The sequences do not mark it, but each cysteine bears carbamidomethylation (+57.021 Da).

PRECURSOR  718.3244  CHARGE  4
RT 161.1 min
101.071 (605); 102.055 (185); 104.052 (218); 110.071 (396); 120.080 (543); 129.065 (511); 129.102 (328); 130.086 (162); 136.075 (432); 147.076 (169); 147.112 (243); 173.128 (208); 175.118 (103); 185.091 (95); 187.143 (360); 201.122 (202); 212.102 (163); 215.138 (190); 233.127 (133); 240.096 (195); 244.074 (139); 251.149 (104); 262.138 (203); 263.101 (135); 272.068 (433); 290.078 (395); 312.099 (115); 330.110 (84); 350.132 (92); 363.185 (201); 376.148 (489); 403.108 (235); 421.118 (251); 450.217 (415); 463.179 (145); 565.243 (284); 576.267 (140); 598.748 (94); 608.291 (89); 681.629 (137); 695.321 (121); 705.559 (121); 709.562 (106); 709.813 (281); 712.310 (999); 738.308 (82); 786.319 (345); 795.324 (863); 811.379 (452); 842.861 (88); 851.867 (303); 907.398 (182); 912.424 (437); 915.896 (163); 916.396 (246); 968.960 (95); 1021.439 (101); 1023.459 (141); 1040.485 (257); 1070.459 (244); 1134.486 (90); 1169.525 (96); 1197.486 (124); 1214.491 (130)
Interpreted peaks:
147.11,y(1) +K
262.14,y(2) +D
363.19,y(3) +T
450.22,y(4) +S
565.24,y(5) +D
712.31,y(6) +F
811.38,y(7) +V
912.42,y(8) +T
1040.49,y(9) +Q
290.08,b(2) +EC
421.12,b(3) +M
1214.49,b(10)
795.32,b(13)++ +PYD
851.87,b(14)++ +I
915.90,b(15)++ +Q
129.10,y(1)-H2O
130.09,y(1)-NH3
1023.46,y(9)-NH3
576.27,y(10)-NH3++
272.07,b(2)-H2O
403.11,b(3)-H2O
598.75,b(10)-H2O++
786.32,b(13)-H2O++
842.86,b(14)-H2O++
1021.44,b(17)-H2O++
102.06,a(1)
173.13,int(LS-CO)
185.09,int(SP)
201.12,int(LS)
251.15,int(HL)
263.10,int(FD)
350.13,int(FDS)
376.15,int(PYD)
463.18,int(SPYD)
101.07,imm(Q)
104.05,imm(M)
110.07,imm(H)
120.08,imm(F)
136.08,imm(Y)
916.40,b(15)++ iso1
Candidate sequences:
1. ECMVYGHHLSPYDIQQTVFDSTDK (0.99)
Mass error: -0.1 ppm
Explained intensity: 75%
Bonds covered: 14 of 23
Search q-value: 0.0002
Protein: Bm10202, isoform b (Bm10202, A0A1P6BFU0)
Position in protein: 300-323
Species: Brugia malayi
Neutral mass: 2869.268 Da
Order not shown by the fragments: E1-C2, V4-S10, P11-D13

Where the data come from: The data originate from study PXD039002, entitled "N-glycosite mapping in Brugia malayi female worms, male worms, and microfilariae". Sample source (organism): Brugia malayi. Conditions of this sample: material: whole worms; time: adult male; treatment: PNGase F deglycosylation in 18O water; extract: total tryptic peptides (no enrichment). Digestion enzyme: trypsin. Acquisition instrument: Q Exactive.